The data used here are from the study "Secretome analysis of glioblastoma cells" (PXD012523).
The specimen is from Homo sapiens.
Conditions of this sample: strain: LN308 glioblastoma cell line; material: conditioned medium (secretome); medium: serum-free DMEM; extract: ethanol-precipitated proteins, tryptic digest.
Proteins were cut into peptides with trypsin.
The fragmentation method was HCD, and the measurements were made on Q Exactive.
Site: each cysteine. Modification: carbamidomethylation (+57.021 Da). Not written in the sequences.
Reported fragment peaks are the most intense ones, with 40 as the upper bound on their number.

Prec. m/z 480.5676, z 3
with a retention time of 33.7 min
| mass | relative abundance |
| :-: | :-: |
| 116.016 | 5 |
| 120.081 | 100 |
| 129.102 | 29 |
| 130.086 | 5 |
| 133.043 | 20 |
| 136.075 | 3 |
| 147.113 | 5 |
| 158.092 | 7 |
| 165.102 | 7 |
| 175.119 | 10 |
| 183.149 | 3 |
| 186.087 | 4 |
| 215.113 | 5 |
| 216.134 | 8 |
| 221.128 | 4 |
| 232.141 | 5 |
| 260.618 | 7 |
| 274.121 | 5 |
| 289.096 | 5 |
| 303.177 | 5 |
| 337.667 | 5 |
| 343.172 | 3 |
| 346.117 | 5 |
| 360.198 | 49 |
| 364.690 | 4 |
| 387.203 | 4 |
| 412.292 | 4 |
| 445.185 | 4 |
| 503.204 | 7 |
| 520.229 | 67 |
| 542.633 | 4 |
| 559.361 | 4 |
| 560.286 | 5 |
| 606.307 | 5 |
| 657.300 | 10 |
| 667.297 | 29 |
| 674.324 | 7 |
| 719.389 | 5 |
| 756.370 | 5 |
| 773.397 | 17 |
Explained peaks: 175.119 [y1 +R]; 232.141 [y2 +G]; 303.177 [y3 +A]; 360.198 [y4 +G]; 520.229 [y5 +C]; 260.618 [y5^2+]; 667.297 [y6 +F]; 216.134 [b2 +SK]; 560.286 [b5 +ICA]; 674.324 [b6 +N]; 337.667 [b6^2+]; 773.397 [b7 +V]; 387.203 [b7^2+]; 158.092 [y1-NH3]; 215.113 [y2-NH3]; 343.172 [y4-NH3]; 503.204 [y5-NH3]; 657.300 [b6-NH3]; 756.370 [b7-NH3]; 186.087 [AN internal]; 274.121 [IC internal]; 289.096 [CGA internal]; 346.117 [CAN internal]; 445.185 [CANV internal]; 120.081 [imm. F]; 133.043 [imm. C(cam)]
Hits: {"SKICANVFCGAGR": "95%"}
Mods: only the fixed ones
Molecular formula: C59H98N20O18S2
Mass error: +0.0 ppm
Intensity explained: 82%
Protein: Follistatin-related protein 1 (FSTL1, Q12841)
Measured neutral mass: 1438.681 Da
Order not shown by the fragments: S1-K2, I3-A5
Likely co-fragmented peptide: KAVLFCLSEDKK (3+), giving 147.113 [y1]; 412.292 [b4]; 559.361 [b5]; 606.307 [y5]; 719.389 [b6]